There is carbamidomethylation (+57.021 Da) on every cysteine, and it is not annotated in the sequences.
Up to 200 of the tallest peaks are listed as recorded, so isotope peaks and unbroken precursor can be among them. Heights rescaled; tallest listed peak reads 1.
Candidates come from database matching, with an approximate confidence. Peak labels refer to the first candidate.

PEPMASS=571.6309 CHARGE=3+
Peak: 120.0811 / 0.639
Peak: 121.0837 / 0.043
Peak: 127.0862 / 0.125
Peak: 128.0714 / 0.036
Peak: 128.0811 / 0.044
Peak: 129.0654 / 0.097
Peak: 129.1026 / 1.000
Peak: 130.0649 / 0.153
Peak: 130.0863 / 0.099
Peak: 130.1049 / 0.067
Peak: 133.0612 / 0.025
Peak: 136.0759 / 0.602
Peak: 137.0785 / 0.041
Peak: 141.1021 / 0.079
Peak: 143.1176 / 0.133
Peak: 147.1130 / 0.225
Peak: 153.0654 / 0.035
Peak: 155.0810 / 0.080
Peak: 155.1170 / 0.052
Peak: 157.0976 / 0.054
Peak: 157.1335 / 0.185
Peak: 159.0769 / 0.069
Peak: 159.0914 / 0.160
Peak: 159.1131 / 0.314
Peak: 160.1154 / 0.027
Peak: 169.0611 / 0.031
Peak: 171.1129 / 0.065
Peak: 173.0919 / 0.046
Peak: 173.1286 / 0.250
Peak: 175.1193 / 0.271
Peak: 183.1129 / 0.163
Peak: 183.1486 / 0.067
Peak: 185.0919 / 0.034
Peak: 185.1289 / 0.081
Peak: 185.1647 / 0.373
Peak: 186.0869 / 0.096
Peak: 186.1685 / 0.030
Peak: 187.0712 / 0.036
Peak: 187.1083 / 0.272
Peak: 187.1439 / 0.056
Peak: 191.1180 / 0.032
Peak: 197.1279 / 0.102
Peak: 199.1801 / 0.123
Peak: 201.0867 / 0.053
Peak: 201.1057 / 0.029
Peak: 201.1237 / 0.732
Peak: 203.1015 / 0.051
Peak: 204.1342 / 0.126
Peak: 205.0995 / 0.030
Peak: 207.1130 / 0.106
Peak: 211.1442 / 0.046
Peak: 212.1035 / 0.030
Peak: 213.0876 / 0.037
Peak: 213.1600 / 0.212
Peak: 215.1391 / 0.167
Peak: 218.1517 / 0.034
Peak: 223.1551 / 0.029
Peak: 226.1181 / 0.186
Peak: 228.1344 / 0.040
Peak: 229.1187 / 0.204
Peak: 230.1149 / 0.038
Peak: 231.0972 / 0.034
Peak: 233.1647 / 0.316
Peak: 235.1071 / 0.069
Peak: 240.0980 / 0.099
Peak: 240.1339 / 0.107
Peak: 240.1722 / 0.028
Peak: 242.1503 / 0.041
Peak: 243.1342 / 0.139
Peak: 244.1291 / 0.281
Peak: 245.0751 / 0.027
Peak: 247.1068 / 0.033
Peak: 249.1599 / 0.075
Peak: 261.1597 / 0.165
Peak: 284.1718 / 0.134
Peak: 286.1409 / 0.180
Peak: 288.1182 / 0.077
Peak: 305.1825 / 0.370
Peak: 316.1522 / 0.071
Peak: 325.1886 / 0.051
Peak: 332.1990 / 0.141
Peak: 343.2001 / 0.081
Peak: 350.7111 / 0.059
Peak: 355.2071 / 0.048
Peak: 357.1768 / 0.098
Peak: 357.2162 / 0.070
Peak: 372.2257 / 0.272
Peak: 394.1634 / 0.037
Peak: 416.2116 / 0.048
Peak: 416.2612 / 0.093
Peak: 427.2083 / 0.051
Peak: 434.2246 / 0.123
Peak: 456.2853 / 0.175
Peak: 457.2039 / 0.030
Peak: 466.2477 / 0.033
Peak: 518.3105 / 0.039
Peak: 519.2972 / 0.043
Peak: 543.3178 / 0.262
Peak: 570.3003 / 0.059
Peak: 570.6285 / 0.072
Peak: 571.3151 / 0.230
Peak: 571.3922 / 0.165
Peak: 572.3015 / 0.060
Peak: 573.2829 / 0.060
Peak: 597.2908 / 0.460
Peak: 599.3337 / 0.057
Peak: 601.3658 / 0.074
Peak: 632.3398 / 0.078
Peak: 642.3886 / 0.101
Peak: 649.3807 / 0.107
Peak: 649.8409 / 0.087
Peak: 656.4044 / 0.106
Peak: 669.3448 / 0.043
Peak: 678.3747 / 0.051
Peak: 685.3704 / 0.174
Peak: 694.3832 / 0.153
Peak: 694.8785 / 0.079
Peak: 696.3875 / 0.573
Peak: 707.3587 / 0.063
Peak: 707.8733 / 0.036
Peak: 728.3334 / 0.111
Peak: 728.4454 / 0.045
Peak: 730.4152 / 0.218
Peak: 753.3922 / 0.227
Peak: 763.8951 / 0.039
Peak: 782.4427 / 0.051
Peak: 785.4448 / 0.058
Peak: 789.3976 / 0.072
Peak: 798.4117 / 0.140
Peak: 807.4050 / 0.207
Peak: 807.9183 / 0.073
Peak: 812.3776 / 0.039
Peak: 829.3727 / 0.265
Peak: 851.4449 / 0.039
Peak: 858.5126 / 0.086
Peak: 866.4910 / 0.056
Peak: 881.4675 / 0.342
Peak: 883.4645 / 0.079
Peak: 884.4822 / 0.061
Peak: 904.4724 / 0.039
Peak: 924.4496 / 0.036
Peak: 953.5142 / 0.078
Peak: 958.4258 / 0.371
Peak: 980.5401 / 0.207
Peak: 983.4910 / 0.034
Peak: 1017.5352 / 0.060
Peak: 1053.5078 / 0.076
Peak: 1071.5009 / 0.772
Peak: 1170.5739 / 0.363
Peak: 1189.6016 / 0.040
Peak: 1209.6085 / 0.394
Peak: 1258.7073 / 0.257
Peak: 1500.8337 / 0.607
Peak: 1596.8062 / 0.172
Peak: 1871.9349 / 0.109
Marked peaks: 129.1026 -> y1-H2O | 130.0863 -> y1-NH3 | 130.1049 -> y1-H2O isotope | 136.0759 -> Imm-Y | 137.0785 -> Imm-Y isotope | 147.1130 -> y1 | 159.1131 -> a2 | 160.1154 -> a2 isotope | 187.1083 -> b2 | 204.1342 -> y2 | 288.1182 -> int ETG | 305.1825 -> y3 | 316.1522 -> int SLD | 343.2001 -> int DKV | 357.2162 -> int LDK | 394.1634 -> int YET | 416.2116 -> y4-H2O | 434.2246 -> y4 | 456.2853 -> int LDKV | 543.3178 -> b5 | 597.2908 -> y5 | 642.3886 -> b6 | 649.8409 -> y11++ | 707.3587 -> y12++ | 728.3334 -> y6 | 763.8951 -> y13++ | 798.4117 -> y14-H2O++ | 807.4050 -> y14++ | 829.3727 -> y7 | 866.4910 -> b8-H2O | 958.4258 -> y8 | 1053.5078 -> y9-H2O | 1071.5009 -> y9 | 1170.5739 -> y10 | 1596.8062 -> y14-NH3
Rank 1: VSLDKVIETMYETGK (99%)
Theoretical neutral mass: 1711.8702 Da | Stretches of unproven order: none

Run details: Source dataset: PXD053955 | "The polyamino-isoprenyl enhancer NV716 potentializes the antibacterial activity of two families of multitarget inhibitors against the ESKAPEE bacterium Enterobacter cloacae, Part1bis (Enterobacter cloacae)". Origin (species): Enterobacter cloacae. Recorded for this sample: strain: ATCC 23355; material: cell lysate; extract: streptavidin enrichment of click-labelled proteins. Proteolysis was carried out with trypsin. The peptides were measured on Q Exactive Plus. Fragments with a clear isotope pattern were recalculated as singly charged ions.